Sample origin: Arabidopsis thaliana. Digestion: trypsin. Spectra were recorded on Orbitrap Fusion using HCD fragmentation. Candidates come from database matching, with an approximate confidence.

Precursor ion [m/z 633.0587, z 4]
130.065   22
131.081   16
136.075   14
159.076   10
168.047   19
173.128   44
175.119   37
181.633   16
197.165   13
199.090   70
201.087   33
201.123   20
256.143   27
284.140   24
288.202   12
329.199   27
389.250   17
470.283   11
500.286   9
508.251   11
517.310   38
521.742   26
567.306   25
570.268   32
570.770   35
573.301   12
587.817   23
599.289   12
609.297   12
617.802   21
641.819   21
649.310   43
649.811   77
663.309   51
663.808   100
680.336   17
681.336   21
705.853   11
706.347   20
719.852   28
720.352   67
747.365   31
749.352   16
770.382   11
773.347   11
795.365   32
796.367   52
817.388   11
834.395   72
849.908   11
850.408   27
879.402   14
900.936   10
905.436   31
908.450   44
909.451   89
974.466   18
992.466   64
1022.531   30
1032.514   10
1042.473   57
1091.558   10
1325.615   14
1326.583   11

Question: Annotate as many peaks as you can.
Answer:
  175.12 y1 +R
  288.20 y2 +I
  389.25 y3 +T
  517.31 y4 +Q
  747.37 y6 +DD
  834.40 y7 +S
  905.44 y8 +A
  992.47 y9 +S
  201.12 b2 +TV
  879.40 b7
  1042.47 b8 +Y
  521.74 b8++
  570.27 b9++ +P
  1325.62 b10 +W
  663.31 b10++
  719.85 b11++ +I
  500.29 y4-NH3
  974.47 y9-H2O
  817.39 y14-NH3++
  173.13 a2
  136.08 immonium Y
  570.77 b9++ isotope

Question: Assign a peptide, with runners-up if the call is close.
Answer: TVQFHHEYPWIVSASDDQTIR (confident)

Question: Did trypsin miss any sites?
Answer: There are none.

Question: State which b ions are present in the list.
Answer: b2, b7, b8, b9, b10 and b11.

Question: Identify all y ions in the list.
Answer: y1, y2, y3, y4, y6, y7, y8 and y9.

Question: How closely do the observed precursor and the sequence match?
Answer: Referenced to the computed m/z of 633.0594, the error is -1.1 ppm.